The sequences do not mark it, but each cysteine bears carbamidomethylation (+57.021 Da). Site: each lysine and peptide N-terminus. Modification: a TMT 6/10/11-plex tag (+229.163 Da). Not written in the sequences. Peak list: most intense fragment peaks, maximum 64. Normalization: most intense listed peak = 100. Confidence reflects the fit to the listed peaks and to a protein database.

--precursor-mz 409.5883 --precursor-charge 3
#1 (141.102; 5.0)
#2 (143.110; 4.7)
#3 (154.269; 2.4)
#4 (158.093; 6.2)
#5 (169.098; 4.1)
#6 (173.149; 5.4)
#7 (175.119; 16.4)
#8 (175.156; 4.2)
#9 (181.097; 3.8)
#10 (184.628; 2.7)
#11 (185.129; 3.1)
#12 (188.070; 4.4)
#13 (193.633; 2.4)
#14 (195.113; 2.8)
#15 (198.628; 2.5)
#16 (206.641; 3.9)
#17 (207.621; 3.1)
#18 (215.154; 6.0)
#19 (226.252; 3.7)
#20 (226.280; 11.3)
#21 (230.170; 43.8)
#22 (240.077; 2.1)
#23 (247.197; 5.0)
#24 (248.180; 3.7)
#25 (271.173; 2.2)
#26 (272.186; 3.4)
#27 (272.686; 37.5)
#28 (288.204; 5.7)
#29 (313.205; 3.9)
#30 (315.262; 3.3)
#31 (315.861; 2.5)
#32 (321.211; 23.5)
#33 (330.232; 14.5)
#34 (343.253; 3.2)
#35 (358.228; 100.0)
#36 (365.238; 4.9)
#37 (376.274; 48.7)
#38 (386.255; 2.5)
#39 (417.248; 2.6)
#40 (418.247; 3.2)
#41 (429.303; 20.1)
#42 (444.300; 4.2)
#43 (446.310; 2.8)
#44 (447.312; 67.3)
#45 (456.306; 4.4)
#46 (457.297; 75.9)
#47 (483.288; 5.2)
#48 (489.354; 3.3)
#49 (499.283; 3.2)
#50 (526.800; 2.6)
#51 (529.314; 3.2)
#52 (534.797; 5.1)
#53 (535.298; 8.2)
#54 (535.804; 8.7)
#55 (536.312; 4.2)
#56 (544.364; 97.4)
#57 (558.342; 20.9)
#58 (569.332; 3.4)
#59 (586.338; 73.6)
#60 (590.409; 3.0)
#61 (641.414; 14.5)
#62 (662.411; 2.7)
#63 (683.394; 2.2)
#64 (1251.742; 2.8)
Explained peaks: 376.274 = y1 +K, 447.312 = y2 +A, 544.364 = y3 +P, 272.686 = y3 2+, 641.414 = y4 +P, 321.211 = y4 2+, 358.228 = b1 +Q, 457.297 = b2 +V, 586.338 = b3 +E, 683.394 = b4 +P, 330.232 = a1, 429.303 = a2, 558.342 = a3, 141.102 = internal PA-CO, 169.098 = internal PA, 195.113 = internal PP, 230.170 = whole tag
Peptide call: QVEPPAK [confident]
PTMs: only the fixed ones; Theoretical neutral mass: 1225.7436 Da; Matched intensity: 76%; Protein: Elongation factor 1-delta (EEF1D, P29692); Position in protein: 137-143; Neutral mass: 1225.743 Da

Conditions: This one is from Homo sapiens. Experimental condition: strain: SaOS-2; material: osteosarcoma cells; tmt mix: MST4 overexpression and empty vector control, three replicates each. Cleaved with trypsin. Data were collected with HCD fragmentation on Orbitrap Fusion.